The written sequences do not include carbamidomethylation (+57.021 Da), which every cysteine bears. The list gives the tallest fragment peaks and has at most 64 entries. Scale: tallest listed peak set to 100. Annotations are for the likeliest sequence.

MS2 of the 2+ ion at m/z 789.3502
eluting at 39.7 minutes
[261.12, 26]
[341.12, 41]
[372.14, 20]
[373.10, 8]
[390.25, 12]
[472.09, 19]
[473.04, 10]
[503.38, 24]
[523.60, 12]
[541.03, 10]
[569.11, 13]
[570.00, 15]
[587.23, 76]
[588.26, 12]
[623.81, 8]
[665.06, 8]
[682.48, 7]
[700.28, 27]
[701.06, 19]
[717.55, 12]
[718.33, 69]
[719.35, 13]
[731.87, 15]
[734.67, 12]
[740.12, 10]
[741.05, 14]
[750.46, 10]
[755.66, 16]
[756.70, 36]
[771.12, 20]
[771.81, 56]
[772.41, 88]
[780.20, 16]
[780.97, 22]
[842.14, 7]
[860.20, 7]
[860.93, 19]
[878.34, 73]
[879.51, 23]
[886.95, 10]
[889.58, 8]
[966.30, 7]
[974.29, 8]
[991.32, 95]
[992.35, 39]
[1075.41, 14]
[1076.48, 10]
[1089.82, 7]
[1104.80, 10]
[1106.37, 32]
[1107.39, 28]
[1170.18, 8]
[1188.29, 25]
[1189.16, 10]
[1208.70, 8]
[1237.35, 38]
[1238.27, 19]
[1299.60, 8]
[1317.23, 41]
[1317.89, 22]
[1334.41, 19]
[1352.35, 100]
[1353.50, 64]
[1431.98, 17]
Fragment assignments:
261.12: y2 +NK
390.25: y3 +E
503.38: y4 +L
718.33: y6 +SQ
878.34: y7 +C
991.32: y8 +L
1106.37: y9 +D
1237.35: y10 +M
1352.35: y11 +D
741.05: y12++ +Q
341.12: b3 +PQD
472.09: b4 +M
587.23: b5 +D
700.28: b6 +L
1075.41: b9 +CSQ
1188.29: b10 +L
372.14: y3-H2O
974.29: y8-NH3
569.11: b5-H2O
570.00: b5-NH3
682.48: b6-H2O
842.14: b7-H2O
1299.60: b11-H2O
780.20: p-H2O++
588.26: b5 iso1
719.35: y6 iso1
879.51: y7 iso1
992.35: y8 iso1
1076.48: b9 iso1
1107.39: y9 iso1
1189.16: b10 iso1
1238.27: y10 iso1
1353.50: y11 iso1
Peptide candidates:
* PQDMDLCSQLENK, probability 99%
Mods: only the fixed ones
Calculated monoisotopic mass: 1576.6861 Da
Share of listed intensity explained: 64%
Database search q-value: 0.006
Source protein: Probable helicase senataxin (Setx, A2AKX3)
Measured neutral mass: 1576.686 Da
Peptide ends: one end was not made by the enzyme
Order taken from the database: S8-Q9, N12-K13

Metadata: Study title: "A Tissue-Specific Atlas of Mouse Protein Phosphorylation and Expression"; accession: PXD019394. Organism of origin: Mus musculus. Tissue protein extracts separated by SDS-PAGE (65 µg), gel slices digested in-gel with trypsin; phosphopeptides enriched by SCX fractionation and IMAC; LC-MS/MS on LTQ-Velos-Orbitrap. Conditions of this sample: run type: fraction series; material: testis; extract: phosphopeptides, SCX-IMAC enrichment; fraction: 2. Protease used: trypsin. The spectra were recorded with CID fragmentation. Expect fragment mass errors of up to 0.5 m/z.